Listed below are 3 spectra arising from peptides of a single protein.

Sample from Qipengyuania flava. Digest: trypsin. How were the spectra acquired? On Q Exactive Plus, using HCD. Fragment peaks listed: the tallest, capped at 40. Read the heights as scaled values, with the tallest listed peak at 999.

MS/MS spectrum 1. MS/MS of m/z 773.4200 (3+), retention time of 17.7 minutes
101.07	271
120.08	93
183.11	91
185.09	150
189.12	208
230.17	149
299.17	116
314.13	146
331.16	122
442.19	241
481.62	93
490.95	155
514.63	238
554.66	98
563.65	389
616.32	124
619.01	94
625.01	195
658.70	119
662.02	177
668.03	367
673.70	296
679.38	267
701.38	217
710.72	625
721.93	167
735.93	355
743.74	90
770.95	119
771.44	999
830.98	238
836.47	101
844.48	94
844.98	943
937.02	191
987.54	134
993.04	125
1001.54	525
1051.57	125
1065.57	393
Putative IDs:
  (+229.16)-RDDK(+229.16)QQQLAFPSEQVA [99%]
Ions assigned: 771.44 b9++; 844.98 b10++; 1001.54 b13++; 1065.57 b14++; 735.93 b8++; 101.07 imm. Q; 679.38 b7++; 442.19 internal PSEQ; 189.12 y2; 937.02 b12++; 185.09 internal PS; 230.17 cleaved tag; 314.13 internal PSE; 616.32 b3; 299.17 y3-H2O; 836.47 b10-NH3++; 120.08 imm. F

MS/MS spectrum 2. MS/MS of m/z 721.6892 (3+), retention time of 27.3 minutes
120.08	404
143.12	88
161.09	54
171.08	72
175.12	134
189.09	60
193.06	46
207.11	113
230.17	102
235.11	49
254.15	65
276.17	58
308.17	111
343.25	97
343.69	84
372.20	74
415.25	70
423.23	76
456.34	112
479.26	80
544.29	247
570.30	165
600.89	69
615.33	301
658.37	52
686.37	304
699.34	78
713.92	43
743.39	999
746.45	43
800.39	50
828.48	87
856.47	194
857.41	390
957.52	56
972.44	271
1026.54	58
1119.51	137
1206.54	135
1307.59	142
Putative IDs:
  (+229.16)-GQEAAGITSFDGTEFFTR [99%]
Ions assigned: 743.39 b6; 120.08 imm. F; 857.41 y7; 686.37 b5; 615.33 b4; 972.44 y8; 544.29 b3; 856.47 b7; 570.30 y4; 1307.59 y11; 1119.51 y9; 1206.54 y10; 175.12 y1; 207.11 internal SF-CO; 230.17 cleaved tag; 828.48 a7; 699.34 y5; 423.23 y3; 171.08 internal TS-H2O; 415.25 b2; 189.09 internal TS; 1026.54 b9-H2O; 276.17 y2; 957.52 b8; 161.09 internal TS-CO; 658.37 a5; 800.39 y6; 235.11 internal SF

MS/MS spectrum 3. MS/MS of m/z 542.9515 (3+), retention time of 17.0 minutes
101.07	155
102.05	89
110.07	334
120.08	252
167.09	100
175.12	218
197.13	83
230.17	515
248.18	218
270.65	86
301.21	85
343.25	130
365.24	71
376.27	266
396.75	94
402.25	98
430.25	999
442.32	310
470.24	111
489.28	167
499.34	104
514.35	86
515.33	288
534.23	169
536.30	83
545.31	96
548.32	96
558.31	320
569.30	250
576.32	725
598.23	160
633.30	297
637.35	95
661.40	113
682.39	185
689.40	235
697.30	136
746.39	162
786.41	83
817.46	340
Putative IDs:
  (+229.16)-GTTSLQIVEM(+15.99)M(+15.99)R [99%]
Ions assigned: 576.32 b4; 230.17 cleaved tag; 817.46 b6; 558.31 b4-H2O; 633.30 y5-CH4SO; 689.40 b5; 175.12 y1; 534.23 y4-CH4SO; 489.28 b3; 746.39 y6-CH4SO; 598.23 y4; 101.07 imm. Q; 697.30 y5; 661.40 a5; 548.32 a4; 102.05 imm. E

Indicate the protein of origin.
Amidophosphoribosyltransferase (purF, A0A222EV20).

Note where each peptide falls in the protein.
GQEAAGITSFDGTEFFTR (45-62), GTTSLQIVEMMR (370-381), RDDKQQQLAFPSEQVA (475-490).

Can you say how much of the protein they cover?
That is 46 of 490 residues, so 9%.